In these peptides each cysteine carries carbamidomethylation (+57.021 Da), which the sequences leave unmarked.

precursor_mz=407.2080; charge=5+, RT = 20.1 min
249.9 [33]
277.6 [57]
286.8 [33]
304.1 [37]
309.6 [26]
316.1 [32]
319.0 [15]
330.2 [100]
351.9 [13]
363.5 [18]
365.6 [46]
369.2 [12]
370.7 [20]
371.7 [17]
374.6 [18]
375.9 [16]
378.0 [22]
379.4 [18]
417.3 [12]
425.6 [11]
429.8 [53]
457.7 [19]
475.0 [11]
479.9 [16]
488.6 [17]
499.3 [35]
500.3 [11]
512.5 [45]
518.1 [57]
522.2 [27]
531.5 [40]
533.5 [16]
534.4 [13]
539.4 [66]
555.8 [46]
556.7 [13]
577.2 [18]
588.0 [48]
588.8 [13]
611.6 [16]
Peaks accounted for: 304.1: y2 +ER, 417.3: y3 +I, 531.5: y8++, 588.0: y9++ +I, 522.2: b4, 330.2: b5++ +H, 429.8: b7++ +AQ
Match: HRVEHAQIM[Oxidation]RPEDIER
Probability: 0.99
PTMs: oxidation on M9 | Calculated monoisotopic mass: 2031.0068 Da | Precursor mass error: -1.6 ppm | Bonds covered: 6 of 15 | Residues the ladder does not order: H1-E4, A6-Q7, M9-D13, E15-R16

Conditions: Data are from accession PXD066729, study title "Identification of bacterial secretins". The study identifies the proteins forming slime-secreting nozzle structures in gliding myxobacteria and cyanobacteria. Nozzle-enriched fractions from cell envelopes of Myxococcus xanthus and several filamentous cyanobacteria were purified by density gradients and analysed by mass spectrometry to identify PilQ/GspD family secretins. Sample conditions: material: cell envelope. Digestion was done with trypsin. The spectra come from LTQ Orbitrap Elite, and fragmentation was by CID. Fragments were measured at unit resolution, so match them within 0.5 m/z.